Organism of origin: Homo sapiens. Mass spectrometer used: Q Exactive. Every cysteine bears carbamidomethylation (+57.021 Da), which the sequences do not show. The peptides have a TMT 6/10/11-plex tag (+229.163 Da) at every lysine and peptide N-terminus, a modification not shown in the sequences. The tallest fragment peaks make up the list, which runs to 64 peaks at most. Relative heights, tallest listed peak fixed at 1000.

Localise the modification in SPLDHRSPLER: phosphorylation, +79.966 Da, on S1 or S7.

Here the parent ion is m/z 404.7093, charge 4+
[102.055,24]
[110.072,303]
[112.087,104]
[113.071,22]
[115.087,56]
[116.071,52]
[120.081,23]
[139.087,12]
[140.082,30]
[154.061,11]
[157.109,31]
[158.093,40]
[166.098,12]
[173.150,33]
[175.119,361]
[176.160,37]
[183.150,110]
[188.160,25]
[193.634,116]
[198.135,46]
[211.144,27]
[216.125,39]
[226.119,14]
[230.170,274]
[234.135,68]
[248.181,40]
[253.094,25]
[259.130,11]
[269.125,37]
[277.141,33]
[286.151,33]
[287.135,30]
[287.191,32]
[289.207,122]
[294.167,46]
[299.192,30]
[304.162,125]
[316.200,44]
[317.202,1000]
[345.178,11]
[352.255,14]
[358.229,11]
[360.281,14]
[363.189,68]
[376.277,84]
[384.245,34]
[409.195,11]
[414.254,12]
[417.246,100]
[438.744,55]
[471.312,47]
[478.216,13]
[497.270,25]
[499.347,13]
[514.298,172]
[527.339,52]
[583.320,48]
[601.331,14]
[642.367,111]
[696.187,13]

The modification sits at S7, so the peptide is SPLDHRS(ph)PLER. Fits S7, not S1: b1 at 317.202, b3 at 527.339 and b4 at 642.367.

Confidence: 0.99
Ions assigned: 175.119: y1, 304.162: y2, 417.246: y3, 514.298: y4, 317.202: b1, 414.254: b2, 527.339: b3, 642.367: b4, 157.109: y1-H2O, 158.093: y1-NH3, 286.151: y2-H2O, 287.135: y2-NH3, 497.270: y4-NH3, 583.320: y5-H3PO4, 438.744: y7-H3PO4++, 601.331: y10-H3PO4++, 289.207: a1, 499.347: a3, 183.150: int PL-CO, 211.144: int PL, 253.094: int DH, 294.167: int HR, 409.195: int DHR, 102.055: immonium E, 110.072: immonium H, 112.087: immonium R-NH3, 230.170: cleaved tag